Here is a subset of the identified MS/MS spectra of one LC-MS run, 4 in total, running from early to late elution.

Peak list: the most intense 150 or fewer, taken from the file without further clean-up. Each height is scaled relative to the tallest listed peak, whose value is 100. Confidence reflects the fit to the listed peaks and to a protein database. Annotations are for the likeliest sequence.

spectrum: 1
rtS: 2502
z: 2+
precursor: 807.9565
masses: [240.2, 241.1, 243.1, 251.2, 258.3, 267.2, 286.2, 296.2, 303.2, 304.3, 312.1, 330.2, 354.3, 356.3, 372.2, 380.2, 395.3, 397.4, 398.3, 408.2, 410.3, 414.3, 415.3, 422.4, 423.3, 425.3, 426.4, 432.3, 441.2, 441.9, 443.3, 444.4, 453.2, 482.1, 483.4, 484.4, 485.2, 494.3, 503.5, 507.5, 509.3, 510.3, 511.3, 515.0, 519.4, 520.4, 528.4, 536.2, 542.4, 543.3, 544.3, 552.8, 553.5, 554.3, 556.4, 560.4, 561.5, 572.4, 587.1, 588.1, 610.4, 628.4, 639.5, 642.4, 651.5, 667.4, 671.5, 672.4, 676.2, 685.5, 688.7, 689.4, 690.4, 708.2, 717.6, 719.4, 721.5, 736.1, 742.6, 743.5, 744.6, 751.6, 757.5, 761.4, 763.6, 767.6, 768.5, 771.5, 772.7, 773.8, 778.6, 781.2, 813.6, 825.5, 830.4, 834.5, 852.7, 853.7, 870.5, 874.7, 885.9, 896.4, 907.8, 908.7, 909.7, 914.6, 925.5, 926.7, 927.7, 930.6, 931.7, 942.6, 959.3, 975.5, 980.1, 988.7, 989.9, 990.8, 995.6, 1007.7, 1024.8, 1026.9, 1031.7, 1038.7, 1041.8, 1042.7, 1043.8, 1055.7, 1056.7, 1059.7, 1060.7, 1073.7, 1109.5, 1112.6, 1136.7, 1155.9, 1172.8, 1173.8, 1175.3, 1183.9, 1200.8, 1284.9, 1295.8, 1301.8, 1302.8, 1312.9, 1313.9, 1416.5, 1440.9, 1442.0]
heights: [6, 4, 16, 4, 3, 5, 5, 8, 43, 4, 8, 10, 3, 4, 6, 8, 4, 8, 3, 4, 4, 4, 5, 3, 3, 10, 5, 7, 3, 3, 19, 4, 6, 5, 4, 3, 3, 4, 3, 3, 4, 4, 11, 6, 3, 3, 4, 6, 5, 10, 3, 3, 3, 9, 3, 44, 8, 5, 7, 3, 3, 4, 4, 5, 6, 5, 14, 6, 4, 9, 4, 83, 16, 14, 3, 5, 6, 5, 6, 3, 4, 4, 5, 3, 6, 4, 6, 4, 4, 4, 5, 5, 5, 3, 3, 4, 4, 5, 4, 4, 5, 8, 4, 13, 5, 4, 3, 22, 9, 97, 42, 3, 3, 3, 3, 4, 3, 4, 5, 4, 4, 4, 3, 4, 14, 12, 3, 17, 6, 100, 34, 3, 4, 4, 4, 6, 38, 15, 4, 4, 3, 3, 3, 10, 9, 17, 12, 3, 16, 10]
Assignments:
296.2: b(3)-H2O+
303.2: y(2)+
425.3: b(4)-H2O+
432.3: y(3)+
443.3: b(4)+
444.4: b(4)+ iso1
542.4: y(4)-H2O+
543.3: y(4)-NH3+
544.3: y(4)-NH3+ iso1
556.4: b(5)+
560.4: y(4)+
561.5: y(4)+ iso1
667.4: b(6)-H2O+
671.5: y(5)-H2O+
685.5: b(6)+
689.4: y(5)+
690.4: y(5)+ iso1
708.2: y(11)++
813.6: b(7)+
908.7: b(8)-H2O+
926.7: b(8)+
927.7: b(8)+ iso1
930.6: y(7)+
931.7: y(7)+ iso1
1038.7: b(9)-NH3+
1041.8: y(8)-H2O+
1042.7: y(8)-H2O+ iso1
1055.7: b(9)+
1056.7: b(9)+ iso1
1059.7: y(8)+
1060.7: y(8)+ iso1
1172.8: y(9)+
1173.8: y(9)+ iso1
1295.8: b(11)-NH3+
1301.8: y(10)+
1302.8: y(10)+ iso1
1312.9: b(11)+
1313.9: b(11)+ iso1
1440.9: b(12)+
1442.0: b(12)+ iso1
Hits: {"LSLEIEKLEQEKR": 0.99}

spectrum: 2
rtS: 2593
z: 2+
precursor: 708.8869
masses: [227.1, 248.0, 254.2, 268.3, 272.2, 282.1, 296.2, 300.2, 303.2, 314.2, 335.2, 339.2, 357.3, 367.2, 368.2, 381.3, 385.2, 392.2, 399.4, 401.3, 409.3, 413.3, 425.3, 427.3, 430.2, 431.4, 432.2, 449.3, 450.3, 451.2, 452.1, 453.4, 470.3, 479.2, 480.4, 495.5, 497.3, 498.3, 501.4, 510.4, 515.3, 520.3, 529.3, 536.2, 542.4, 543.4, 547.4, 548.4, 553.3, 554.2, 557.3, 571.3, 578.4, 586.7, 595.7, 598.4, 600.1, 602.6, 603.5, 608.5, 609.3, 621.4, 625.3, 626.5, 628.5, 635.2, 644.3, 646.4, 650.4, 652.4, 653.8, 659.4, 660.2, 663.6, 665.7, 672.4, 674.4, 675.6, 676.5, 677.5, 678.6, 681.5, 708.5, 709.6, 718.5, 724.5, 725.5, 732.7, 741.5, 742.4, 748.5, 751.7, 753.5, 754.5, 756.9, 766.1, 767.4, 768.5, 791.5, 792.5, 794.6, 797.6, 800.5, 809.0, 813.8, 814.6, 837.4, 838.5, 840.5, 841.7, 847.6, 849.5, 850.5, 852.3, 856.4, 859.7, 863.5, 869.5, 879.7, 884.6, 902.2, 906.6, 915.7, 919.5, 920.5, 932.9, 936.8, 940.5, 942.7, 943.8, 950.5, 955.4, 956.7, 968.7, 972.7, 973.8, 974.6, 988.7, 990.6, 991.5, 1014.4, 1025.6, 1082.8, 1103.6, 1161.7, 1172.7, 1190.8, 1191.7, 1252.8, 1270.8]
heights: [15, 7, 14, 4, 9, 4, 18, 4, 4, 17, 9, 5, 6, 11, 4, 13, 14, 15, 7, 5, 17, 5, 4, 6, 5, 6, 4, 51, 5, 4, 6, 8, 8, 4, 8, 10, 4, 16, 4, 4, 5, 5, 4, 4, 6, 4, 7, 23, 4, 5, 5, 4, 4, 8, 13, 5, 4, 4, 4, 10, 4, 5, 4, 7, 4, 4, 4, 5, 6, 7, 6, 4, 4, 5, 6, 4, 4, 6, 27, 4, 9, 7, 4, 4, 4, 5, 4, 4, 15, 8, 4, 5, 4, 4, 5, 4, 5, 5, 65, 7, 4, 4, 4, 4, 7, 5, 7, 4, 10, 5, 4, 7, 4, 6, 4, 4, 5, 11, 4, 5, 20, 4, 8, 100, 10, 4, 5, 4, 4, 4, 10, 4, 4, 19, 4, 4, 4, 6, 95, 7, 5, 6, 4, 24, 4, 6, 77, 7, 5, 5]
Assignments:
227.1: b(2)+
296.2: b(3)-H2O+
314.2: b(3)+
335.2: y(3)+
392.2: y(4)+
399.4: a(4)+
409.3: b(4)-H2O+
427.3: b(4)+
449.3: y(5)+
450.3: y(5)+ iso1
480.4: b(5)-H2O+
498.3: b(5)+
548.4: y(6)+
598.4: a(6)+
608.5: b(6)-H2O+
626.5: b(6)+
659.4: y(7)-NH3+
676.5: y(7)+
677.5: y(7)+ iso1
741.5: b(7)+
742.4: b(7)+ iso1
791.5: y(8)+
792.5: y(8)+ iso1
869.5: b(8)+
919.5: y(9)+
920.5: y(9)+ iso1
950.5: b(9)-H2O+
968.7: b(9)+
990.6: y(10)+
991.5: y(10)+ iso1
1025.6: b(10)+
1103.6: y(11)+
1172.7: y(12)-H2O+
1190.8: y(12)+
1191.7: y(12)+ iso1
1252.8: b(13)-H2O+
1270.8: b(13)+
Hits: {"ILSLAQDQVGGSTK": 0.99}

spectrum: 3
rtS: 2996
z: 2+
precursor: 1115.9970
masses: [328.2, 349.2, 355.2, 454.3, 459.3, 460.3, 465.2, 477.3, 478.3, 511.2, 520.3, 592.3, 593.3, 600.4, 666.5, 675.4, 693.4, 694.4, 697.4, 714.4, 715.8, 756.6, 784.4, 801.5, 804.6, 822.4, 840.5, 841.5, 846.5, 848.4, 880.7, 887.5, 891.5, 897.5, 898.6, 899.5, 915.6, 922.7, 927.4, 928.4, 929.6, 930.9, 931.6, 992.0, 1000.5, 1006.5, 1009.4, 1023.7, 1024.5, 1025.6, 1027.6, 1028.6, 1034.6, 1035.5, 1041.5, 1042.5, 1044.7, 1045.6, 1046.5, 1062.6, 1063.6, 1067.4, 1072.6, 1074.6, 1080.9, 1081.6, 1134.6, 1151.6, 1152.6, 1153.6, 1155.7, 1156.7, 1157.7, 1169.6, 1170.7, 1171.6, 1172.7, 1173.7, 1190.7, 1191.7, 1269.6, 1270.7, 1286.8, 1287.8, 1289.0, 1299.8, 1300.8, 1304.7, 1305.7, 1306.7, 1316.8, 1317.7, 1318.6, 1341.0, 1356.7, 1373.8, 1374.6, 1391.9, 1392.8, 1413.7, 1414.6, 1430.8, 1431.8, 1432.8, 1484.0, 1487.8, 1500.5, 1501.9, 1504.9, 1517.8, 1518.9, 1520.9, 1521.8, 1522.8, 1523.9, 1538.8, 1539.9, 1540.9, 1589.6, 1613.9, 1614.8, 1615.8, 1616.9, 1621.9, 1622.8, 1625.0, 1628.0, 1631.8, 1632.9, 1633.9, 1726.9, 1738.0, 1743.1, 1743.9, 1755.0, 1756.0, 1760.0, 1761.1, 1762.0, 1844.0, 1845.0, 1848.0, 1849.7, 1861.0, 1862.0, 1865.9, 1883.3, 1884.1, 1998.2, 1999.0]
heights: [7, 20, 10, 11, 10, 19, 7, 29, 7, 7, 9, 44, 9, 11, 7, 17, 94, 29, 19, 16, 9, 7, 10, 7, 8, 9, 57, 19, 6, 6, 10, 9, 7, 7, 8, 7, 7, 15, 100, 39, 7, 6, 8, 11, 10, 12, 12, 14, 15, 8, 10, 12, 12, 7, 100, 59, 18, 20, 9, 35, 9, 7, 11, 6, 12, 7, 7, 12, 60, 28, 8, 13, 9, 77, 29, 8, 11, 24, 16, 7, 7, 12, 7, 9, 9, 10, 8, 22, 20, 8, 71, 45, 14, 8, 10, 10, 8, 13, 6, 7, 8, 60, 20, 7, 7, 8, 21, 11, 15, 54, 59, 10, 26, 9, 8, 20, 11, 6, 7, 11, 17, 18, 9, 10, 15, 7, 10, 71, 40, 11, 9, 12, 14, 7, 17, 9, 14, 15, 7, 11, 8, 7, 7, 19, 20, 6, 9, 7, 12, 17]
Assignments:
349.2: y(3)+
454.3: b(5)-H2O+
459.3: y(4)-H2O+
460.3: y(4)-NH3+
477.3: y(4)+
478.3: y(4)+ iso1
592.3: y(5)+
593.3: y(5)+ iso1
600.4: b(6)+
675.4: y(6)-H2O+
693.4: y(6)+
694.4: y(6)+ iso1
697.4: b(7)-NH3+
714.4: b(7)+
784.4: b(8)-NH3+
801.5: b(8)+
840.5: y(7)+
841.5: y(7)+ iso1
880.7: y(15)++
887.5: a(9)+
897.5: b(9)-H2O+
898.6: b(9)-NH3+
915.6: b(9)+
927.4: y(8)+
928.4: y(8)+ iso1
930.9: y(16)++
1024.5: y(9)-NH3+
1025.6: y(9)-NH3+ iso1
1034.6: a(10)+
1041.5: y(9)+
1042.5: y(9)+ iso1
1045.6: b(10)-NH3+
1046.5: b(10)-NH3+ iso1
1062.6: b(10)+
1063.6: b(10)+ iso1
1169.6: y(10)+
1170.7: y(10)+ iso1
1172.7: b(11)-H2O+
1173.7: b(11)-NH3+
1190.7: b(11)+
1191.7: b(11)+ iso1
1304.7: b(12)+
1305.7: b(12)+ iso1
1316.8: y(11)+
1317.7: y(11)+ iso1
1373.8: b(13)-H2O+
1413.7: y(12)-NH3+
1414.6: y(12)-NH3+ iso1
1430.8: y(12)+
1431.8: y(12)+ iso1
1517.8: y(13)+
1518.9: y(13)+ iso1
1521.8: b(14)-NH3+
1522.8: b(14)-NH3+ iso1
1538.8: b(14)+
1539.9: b(14)+ iso1
1622.8: b(15)-NH3+
1631.8: y(14)+
1632.9: y(14)+ iso1
1861.0: y(16)+
1862.0: y(16)+ iso1
1865.9: b(17)-NH3+
1999.0: y(18)-H2O+
Hits: {"VDGVTQNSNFQNSFTDQDSK": 0.99}

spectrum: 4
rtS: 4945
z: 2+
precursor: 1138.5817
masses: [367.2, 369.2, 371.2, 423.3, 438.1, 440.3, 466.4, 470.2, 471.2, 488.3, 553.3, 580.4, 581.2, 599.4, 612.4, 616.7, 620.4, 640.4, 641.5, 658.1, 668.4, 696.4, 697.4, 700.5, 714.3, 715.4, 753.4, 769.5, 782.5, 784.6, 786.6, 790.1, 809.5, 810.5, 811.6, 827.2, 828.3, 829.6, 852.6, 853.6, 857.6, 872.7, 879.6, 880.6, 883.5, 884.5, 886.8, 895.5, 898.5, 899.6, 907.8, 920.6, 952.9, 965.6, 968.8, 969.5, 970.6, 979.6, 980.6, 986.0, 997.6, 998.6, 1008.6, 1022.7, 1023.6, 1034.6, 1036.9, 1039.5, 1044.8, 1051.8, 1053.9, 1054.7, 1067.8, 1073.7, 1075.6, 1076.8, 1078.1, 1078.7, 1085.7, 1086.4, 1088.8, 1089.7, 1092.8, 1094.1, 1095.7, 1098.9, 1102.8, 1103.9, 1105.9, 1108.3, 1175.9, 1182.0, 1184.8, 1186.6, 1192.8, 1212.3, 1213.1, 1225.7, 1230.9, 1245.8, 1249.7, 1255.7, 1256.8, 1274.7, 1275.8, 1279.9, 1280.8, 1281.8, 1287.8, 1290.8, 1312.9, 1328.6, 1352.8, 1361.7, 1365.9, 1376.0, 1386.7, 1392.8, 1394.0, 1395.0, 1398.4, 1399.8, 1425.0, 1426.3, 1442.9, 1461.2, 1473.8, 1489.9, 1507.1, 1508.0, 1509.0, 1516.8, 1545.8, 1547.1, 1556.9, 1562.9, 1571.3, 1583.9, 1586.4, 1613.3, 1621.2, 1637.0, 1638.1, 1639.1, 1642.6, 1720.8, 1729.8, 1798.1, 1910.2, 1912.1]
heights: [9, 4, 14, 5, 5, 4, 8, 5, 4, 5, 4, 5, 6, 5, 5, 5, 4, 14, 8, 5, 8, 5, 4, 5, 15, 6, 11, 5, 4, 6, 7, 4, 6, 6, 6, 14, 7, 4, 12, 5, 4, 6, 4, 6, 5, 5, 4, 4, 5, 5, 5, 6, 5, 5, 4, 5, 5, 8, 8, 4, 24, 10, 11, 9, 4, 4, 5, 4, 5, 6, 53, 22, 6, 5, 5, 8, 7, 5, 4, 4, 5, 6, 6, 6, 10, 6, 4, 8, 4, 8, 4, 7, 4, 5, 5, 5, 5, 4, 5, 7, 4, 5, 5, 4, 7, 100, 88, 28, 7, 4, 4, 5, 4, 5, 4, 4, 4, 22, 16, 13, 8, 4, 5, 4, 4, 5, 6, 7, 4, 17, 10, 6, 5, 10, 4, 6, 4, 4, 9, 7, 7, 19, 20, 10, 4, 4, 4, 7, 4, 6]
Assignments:
367.2: y(3)+
369.2: b(4)+
466.4: y(4)+
553.3: y(5)+
612.4: a(7)+
640.4: y(6)+ or b(7)+
753.4: y(7)+
769.5: b(8)+
852.6: y(8)+
853.6: y(8)+ iso1
884.5: b(9)+
965.6: y(9)+
969.5: a(10)+
979.6: b(10)-H2O+
997.6: b(10)+
998.6: b(10)+ iso1
1022.7: y(10)+
1023.6: y(10)+ iso1
1053.9: y(20)++
1076.8: b(11)-H2O+
1279.9: y(12)+
1280.8: y(12)+ iso1
1392.8: y(13)+
1394.0: y(13)+ iso1
1489.9: y(14)-H2O+
1508.0: y(14)+
1509.0: y(14)+ iso1
1637.0: y(15)+ or b(16)+
1910.2: b(19)+
Hits: {"AVPTGDVEDLPC(cam)GLVLSSVGYK": 0.99}

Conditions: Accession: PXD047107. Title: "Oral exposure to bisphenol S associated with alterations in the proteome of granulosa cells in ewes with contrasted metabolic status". Species of origin: Ovis aries. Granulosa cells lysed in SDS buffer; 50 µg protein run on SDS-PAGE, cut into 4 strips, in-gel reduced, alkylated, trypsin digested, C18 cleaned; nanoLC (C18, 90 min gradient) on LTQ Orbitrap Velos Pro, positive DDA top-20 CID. Sample details: strain: Ile-de-France; material: granulosa cells from preovulatory follicles; fraction: gel band 3. Cleaved with trypsin. The mass spectrometer used for acquisition was LTQ Orbitrap Velos. Fragment m/z values are accurate only to about 0.5.